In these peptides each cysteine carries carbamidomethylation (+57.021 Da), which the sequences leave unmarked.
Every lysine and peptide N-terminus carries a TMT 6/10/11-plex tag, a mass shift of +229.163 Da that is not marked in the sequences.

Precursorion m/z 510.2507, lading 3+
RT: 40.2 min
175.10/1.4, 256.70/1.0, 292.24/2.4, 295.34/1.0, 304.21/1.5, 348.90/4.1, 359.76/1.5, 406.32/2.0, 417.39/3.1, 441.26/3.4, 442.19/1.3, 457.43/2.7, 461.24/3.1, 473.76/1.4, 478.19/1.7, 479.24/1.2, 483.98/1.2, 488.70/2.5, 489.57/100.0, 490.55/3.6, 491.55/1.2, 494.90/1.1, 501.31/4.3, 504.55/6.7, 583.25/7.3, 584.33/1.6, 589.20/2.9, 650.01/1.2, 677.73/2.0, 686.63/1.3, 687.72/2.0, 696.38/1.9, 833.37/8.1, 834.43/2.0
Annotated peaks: 441.26 y3, 583.25 y5, 292.24 y5(2+), 696.38 y6, 348.90 y6(2+), 461.24 b2, 589.20 b3, 833.37 b5, 417.39 b5(2+), 677.73 b10(2+), 504.55 precursor-H2O(3+), 442.19 y3 isotope, 584.33 y5 isotope, 834.43 b5 isotope
Proposed peptide: CAQEDLAAHER, 0.99
PTMs: only the fixed ones; Bonds covered: 6 of 10; Measured neutral mass: 1527.730 Da; Order not shown by the fragments: C1-A2, E4-D5, H9-E10

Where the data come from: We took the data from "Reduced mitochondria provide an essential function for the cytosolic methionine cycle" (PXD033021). The sample comes from Paratrimastix pyriformis. Sample conditions: material: cells; tmt channels: differential centrifugation subcellular fractions (LOPIT). The protease used was trypsin. Precursors were fragmented using CID; instrument: Orbitrap Fusion. Expect fragment mass errors of up to 0.5 m/z.